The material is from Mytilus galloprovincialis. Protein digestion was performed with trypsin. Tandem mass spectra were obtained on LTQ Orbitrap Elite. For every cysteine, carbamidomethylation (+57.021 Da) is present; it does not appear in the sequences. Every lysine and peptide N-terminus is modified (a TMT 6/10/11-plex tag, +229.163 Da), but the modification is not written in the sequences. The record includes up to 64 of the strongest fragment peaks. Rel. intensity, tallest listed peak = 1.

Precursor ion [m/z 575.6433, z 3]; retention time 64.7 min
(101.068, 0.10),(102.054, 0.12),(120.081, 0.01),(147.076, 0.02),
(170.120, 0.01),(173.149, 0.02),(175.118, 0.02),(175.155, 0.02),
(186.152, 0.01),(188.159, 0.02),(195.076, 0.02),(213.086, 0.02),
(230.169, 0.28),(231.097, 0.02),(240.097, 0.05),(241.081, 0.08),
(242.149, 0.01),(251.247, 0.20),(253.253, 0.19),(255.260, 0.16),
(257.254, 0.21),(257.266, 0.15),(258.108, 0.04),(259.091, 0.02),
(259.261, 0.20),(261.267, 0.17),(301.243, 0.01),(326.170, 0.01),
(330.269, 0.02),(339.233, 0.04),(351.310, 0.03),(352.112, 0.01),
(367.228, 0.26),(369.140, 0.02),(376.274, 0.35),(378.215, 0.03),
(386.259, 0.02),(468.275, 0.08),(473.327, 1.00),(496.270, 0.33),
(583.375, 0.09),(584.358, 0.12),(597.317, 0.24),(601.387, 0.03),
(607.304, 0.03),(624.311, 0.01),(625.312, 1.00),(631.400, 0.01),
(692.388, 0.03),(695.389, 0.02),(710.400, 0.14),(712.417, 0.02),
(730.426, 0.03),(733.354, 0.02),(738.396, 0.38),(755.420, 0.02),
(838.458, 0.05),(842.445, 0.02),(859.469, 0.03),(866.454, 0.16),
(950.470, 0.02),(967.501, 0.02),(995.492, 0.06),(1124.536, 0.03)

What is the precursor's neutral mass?
A neutral mass of 1723.908 Da follows from (m/z − 1.00728) × 3.

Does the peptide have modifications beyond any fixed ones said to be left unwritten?
No, nothing to report.

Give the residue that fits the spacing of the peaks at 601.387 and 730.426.
The observed gap, 129.039, agrees with the residue mass of glutamate (E), 129.043.

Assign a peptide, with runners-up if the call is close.
HEELQEEQPK, probability 99%

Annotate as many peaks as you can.
y1 = 376.274 | y2 = 473.327 | y3 = 601.387 | y4 = 730.426 | y5 = 859.469 | b1 = 367.228 | b2 = 496.270 | b3 = 625.312 | b4 = 738.396 | b5 = 866.454 | b6 = 995.492 | b7 = 1124.536 | y3-H2O = 583.375 | y3-NH3 = 584.358 | y4-H2O = 712.417 | y5-NH3 = 842.445 | b3-H2O = 607.304 | a1 = 339.233 | a2 = 468.275 | a3 = 597.317 | a4 = 710.400 | a5 = 838.458 | a6 = 967.501 | EE-CO internal = 231.097 | QE-H2O internal = 240.097 | EE-H2O internal = 241.081 | LQ internal = 242.149 | QE internal = 258.108 | EE internal = 259.091 | E immonium = 102.054 | tag ion = 230.169

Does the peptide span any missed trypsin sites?
Count: 0.

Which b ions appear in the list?
b1, b2, b3, b4, b5, b6 and b7.

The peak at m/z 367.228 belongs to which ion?
m/z 367.228 represents b1, namely the first residue (H), charge 1+.

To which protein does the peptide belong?
Protein XRP2 (MGAL_10B071115, A0A8B6DNU6), residues 16 to 25.